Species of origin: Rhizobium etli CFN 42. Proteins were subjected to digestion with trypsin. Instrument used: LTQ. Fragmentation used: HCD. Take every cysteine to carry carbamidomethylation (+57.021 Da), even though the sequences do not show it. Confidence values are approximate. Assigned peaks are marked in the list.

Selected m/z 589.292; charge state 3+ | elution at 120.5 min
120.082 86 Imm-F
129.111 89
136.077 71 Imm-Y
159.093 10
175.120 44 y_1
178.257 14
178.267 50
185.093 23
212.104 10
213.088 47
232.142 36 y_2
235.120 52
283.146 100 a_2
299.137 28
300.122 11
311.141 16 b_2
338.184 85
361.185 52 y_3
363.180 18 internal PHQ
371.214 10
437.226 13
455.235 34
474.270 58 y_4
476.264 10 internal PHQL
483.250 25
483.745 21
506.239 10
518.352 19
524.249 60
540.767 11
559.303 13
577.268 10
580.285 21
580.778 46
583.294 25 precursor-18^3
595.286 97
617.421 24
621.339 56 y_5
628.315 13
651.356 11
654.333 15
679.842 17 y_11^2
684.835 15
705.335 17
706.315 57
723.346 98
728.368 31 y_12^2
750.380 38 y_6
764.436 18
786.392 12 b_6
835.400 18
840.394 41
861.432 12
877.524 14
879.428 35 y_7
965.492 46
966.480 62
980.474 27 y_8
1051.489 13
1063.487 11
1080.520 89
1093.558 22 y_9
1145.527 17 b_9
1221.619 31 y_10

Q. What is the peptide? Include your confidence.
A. FYPHQLTEEFIEGR [almost certain]